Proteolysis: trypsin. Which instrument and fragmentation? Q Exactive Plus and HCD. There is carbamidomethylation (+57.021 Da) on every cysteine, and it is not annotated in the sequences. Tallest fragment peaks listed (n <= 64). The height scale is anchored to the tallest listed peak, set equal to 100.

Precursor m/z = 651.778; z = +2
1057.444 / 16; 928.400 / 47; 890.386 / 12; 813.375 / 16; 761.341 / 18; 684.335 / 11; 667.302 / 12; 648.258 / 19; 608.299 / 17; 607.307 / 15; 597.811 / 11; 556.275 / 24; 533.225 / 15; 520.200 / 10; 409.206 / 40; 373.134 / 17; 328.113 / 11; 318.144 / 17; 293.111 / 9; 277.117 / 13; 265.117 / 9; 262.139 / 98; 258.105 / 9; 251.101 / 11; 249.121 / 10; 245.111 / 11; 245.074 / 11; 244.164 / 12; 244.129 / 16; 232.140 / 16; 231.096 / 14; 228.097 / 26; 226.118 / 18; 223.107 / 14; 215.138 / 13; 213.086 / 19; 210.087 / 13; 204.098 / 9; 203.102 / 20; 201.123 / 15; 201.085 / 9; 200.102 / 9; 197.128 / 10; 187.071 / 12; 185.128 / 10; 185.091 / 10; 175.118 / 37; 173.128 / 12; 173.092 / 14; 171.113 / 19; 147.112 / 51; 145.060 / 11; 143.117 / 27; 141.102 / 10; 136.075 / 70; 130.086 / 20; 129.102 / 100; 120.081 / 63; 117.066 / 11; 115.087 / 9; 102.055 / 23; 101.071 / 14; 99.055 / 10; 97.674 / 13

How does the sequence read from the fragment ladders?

The 2+ precursor ion, m/z 651.778, has neutral mass 1301.541 Da.

Starting from water plus a proton (19.018), the y series reads from the C-terminus:
y1 147.112: +128.094 = K
y2 262.139: +115.027 = D
y3 409.206: +147.067 = F
y4 556.275: +147.069 = F
y5 684.335: +128.060 = Q
y6 813.375: +129.040 = E
y7 928.400: +115.025 = D
y8 1057.444: +129.044 = E
Step from the final y ion to the whole peptide (MH+): 245.10 = residues not identified by this step

Partial sequence: [245.10 Da]EDEQFFDK.

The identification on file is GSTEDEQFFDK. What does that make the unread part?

GST weighs 245.101, for the gap of 245.10.
Its calculated mass is 1301.541 Da, and the precursor gives 1301.541.

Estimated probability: 0.99
Labelled peaks:
147.112  y1
262.139  y2
409.206  y3
556.275  y4
684.335  y5
813.375  y6
928.400  y7
1057.444  y8
145.060  b2
129.102  y1-18
130.086  y1-17
244.129  y2-18
245.111  y2-17
667.302  y5-17
228.097  b3-18
117.066  a2
373.134  internal DEQ
520.200  internal DEQF
101.071  immonium Q
102.055  immonium E
120.081  immonium F